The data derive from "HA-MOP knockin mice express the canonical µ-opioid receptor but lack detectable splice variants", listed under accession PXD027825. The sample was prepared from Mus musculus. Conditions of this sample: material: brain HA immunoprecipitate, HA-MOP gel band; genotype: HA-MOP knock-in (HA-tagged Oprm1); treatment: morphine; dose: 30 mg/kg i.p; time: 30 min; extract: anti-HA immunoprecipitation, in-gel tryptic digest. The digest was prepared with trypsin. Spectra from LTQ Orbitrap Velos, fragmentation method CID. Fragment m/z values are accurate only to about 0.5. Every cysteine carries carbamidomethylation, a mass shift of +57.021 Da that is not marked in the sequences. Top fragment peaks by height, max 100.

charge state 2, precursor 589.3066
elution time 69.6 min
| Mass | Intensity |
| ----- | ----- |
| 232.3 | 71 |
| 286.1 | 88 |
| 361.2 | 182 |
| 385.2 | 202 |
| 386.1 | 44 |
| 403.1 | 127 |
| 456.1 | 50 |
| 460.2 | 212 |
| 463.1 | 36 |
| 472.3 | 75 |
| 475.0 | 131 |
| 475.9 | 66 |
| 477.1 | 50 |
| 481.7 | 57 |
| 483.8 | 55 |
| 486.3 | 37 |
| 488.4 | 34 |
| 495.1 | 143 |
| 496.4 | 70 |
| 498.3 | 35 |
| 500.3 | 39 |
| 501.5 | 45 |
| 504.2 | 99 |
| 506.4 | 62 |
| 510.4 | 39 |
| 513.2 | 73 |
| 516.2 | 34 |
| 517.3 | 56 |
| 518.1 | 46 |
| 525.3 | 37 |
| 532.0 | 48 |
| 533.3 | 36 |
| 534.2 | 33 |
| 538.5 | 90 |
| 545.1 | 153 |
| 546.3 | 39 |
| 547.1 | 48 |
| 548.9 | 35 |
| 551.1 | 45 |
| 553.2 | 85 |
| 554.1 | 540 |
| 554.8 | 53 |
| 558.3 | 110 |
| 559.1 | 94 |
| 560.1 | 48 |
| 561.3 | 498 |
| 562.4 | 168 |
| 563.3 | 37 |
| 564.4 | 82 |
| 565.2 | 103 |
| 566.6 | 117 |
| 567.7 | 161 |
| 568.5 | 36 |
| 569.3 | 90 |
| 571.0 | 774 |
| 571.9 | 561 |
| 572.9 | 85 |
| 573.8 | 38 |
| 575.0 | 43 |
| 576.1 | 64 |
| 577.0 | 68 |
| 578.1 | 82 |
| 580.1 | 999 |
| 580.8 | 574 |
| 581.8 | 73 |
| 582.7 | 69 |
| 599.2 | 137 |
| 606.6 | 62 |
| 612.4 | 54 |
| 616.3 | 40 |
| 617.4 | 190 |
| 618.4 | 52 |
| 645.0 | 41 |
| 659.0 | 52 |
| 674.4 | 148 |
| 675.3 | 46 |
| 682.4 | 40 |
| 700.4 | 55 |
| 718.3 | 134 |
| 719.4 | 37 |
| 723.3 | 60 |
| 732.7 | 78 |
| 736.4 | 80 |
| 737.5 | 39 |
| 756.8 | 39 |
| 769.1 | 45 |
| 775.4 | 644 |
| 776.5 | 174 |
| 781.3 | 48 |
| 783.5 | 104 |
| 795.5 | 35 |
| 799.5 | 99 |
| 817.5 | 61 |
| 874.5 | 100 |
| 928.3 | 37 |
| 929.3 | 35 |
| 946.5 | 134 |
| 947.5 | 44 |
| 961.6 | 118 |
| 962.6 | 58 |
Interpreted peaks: 232.3 is y2; 361.2 is y3; 460.2 is y4; 561.3 is y5; 674.4 is y6; 775.4 is y7; 874.5 is y8; 961.6 is y9; 403.1 is b4; 504.2 is b5; 617.4 is b6; 718.3 is b7; 817.5 is b8; 946.5 is b9; 286.1 is b3-H2O; 385.2 is b4-H2O; 486.3 is b5-H2O; 700.4 is b7-H2O; 580.1 is prec-H2O++; 386.1 is b4-H2O iso1; 562.4 is y5 iso1; 618.4 is b6 iso1; 675.3 is y6 iso1; 719.4 is b7 iso1; 776.5 is y7 iso1; 947.5 is b9 iso1; 962.6 is y9 iso1
Best hit: DTSVTLTVEGR, probability 0.99
PTMs: none
Error: +0.0 ppm
Backbone bonds with an ion: 8 of 10
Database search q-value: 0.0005
Residues the ladder does not order: D1-T2, G10-R11